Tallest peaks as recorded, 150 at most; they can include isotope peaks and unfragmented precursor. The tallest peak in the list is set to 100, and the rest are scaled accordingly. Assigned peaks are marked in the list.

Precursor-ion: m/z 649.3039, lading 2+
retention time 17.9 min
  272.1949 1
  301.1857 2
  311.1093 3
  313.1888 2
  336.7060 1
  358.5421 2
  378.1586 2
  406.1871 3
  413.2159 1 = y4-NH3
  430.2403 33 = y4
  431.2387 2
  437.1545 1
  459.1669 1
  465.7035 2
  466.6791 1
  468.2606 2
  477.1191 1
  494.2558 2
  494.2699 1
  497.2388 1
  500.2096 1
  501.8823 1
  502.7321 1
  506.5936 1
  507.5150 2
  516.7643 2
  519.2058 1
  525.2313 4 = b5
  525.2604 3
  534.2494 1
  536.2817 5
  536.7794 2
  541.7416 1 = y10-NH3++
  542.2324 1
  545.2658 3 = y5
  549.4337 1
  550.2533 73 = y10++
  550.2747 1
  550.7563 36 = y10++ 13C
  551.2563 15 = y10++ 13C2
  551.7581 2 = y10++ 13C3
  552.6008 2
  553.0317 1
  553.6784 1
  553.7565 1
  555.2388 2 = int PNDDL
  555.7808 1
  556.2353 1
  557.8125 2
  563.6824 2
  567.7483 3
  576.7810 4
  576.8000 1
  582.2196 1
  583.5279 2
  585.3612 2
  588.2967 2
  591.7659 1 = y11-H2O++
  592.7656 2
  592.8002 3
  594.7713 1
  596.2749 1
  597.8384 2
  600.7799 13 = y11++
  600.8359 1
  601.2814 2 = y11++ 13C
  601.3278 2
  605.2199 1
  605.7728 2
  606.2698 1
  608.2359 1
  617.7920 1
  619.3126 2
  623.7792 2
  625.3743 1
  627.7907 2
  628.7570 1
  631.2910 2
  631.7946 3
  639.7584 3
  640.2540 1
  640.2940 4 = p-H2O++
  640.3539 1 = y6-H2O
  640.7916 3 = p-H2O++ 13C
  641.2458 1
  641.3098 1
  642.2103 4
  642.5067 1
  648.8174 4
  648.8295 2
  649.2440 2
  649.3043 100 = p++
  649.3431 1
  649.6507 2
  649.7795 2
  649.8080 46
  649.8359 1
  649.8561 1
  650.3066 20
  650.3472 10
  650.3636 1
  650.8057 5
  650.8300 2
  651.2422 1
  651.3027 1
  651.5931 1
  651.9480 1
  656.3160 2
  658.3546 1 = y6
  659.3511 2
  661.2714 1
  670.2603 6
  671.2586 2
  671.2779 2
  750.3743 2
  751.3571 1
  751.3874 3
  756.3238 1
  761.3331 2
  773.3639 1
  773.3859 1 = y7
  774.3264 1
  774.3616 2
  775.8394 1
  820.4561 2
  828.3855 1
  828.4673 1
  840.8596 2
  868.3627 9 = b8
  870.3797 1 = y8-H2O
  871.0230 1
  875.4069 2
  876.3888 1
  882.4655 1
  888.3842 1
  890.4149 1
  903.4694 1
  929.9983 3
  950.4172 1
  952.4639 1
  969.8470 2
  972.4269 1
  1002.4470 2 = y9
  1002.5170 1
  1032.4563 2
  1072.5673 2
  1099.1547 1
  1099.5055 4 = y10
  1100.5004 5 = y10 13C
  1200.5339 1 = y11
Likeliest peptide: PTPNDDLDPGTR (99%)
Precursor mass error: -1.0 ppm | Explained intensity: 55% | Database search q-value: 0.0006 | Protein: Cathelicidin-2 (CATHL2, P19660) | Location: 62-73 | Species: Bos taurus | Measured neutral mass: 1296.593 Da | Peptide ends: one end was not made by the enzyme

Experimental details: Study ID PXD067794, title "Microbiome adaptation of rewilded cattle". Sample source (organism): Bos taurus. The sample: material: feces; setting: rewilded free-ranging herd, forest and coastal foraging; extract: microbial cell protein, in-gel tryptic digest. Protease for the digest: trypsin. Acquisition instrument: timsTOF Pro.